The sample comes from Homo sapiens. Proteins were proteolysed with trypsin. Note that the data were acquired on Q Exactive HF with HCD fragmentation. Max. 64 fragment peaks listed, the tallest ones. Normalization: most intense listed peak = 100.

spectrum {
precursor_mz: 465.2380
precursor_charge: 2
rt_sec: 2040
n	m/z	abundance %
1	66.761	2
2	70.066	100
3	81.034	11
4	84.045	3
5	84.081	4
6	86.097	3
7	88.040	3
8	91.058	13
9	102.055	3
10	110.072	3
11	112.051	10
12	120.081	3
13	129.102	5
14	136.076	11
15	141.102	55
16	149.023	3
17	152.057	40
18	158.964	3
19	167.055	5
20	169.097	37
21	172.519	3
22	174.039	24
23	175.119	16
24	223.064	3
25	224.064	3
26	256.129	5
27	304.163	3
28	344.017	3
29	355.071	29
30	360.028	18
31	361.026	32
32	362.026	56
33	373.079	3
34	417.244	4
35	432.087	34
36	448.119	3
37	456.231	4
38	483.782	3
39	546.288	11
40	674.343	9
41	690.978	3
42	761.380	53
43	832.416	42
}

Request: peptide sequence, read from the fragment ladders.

A precursor at m/z 465.2380 with charge 2+ means a neutral mass of 928.461 Da.

y series from the C-terminal end, starting value H2O + H+ (19.018):
y1 175.119: +156.101 = R
y2 304.163: +129.044 = E
y3 417.244: +113.081 = L/I
y4 546.288: +129.044 = E
y5 674.343: +128.055 = Q
y6 761.380: +87.037 = S
y7 832.416: +71.036 = A
Beyond the last y ion, up to the whole peptide (MH+): 97.05 = P

b-ion ladder, read starting at the N-terminus, from a single proton (1.007):
b2 169.097: +168.090 = a gap that fits A + P (order open)
b3 256.129: +87.032 = S

The matched sequence, PASQEIER, has a theoretical mass of 928.461 Da. The mass differences alone cannot distinguish L from I.

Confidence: 99%
Interpreted peaks:
70.066 → Imm-P
84.045 → Imm-E-H2O
86.097 → Imm-L/I
102.055 → Imm-E
141.102 → a2
169.097 → b2
175.119 → y1
256.129 → b3
304.163 → y2
417.244 → y3
456.231 → p-H2O++
546.288 → y4
674.343 → y5
761.380 → y6
832.416 → y7